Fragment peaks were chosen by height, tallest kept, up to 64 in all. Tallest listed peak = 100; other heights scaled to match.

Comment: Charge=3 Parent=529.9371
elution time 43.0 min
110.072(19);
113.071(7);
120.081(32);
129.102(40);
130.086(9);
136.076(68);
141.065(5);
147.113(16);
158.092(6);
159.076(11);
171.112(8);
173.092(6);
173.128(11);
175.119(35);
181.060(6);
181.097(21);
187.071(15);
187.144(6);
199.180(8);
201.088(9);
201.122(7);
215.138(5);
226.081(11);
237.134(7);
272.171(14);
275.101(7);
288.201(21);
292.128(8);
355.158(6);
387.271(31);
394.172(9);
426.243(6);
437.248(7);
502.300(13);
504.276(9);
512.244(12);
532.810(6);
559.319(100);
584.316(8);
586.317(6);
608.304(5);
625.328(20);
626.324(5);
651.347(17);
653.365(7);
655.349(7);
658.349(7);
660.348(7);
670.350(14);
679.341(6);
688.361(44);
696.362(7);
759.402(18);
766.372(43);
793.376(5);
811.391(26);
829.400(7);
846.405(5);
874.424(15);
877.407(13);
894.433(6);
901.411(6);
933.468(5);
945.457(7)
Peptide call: ENGKTLADAEGDVLR [very high, 99%]
Formula: C65H110N20O26 | Mass error: -0.3 ppm | Bond coverage: 9 of 14 | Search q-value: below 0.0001 | Precursor neutral mass: 1586.789 Da
Fragment annotation:
110.072(19) unknown;
113.071(7) unknown;
120.081(32) unknown;
129.102(40) unknown;
130.086(9) unknown;
136.076(68) unknown;
141.065(5) unknown;
147.113(16) unknown;
158.092(6) y(1)-17;
159.076(11) int AD-28;
171.112(8) unknown;
173.092(6) int AE-28;
173.128(11) unknown;
175.119(35) y(1);
181.060(6) unknown;
181.097(21) unknown;
187.071(15) int AD;
187.144(6) int TL-28;
199.180(8) unknown;
201.088(9) int AE;
201.122(7) unknown;
215.138(5) int TL;
226.081(11) b(2)-18;
237.134(7) unknown;
272.171(14) unknown;
275.101(7) unknown;
288.201(21) y(2);
292.128(8) unknown;
355.158(6) unknown;
387.271(31) y(3);
394.172(9) unknown;
426.243(6) unknown;
437.248(7) unknown;
502.300(13) y(4);
504.276(9) unknown;
512.244(12) b(5)-18;
532.810(6) unknown;
559.319(100) y(5);
584.316(8) unknown;
586.317(6) unknown;
608.304(5) unknown;
625.328(20) b(6)-18;
626.324(5) b(6)-17;
651.347(17) unknown;
653.365(7) unknown;
655.349(7) unknown;
658.349(7) unknown;
660.348(7) unknown;
670.350(14) y(6)-18;
679.341(6) unknown;
688.361(44) y(6);
696.362(7) b(7)-18;
759.402(18) y(7);
766.372(43) unknown;
793.376(5) unknown;
811.391(26) b(8)-18;
829.400(7) b(8);
846.405(5) unknown;
874.424(15) y(8);
877.407(13) unknown;
894.433(6) unknown;
901.411(6) unknown;
933.468(5) unknown;
945.457(7) y(9)

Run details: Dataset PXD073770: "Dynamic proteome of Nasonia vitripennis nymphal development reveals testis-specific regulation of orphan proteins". Biological source: Nasonia vitripennis. Digestion protease: trypsin. Data acquired on Q Exactive HF.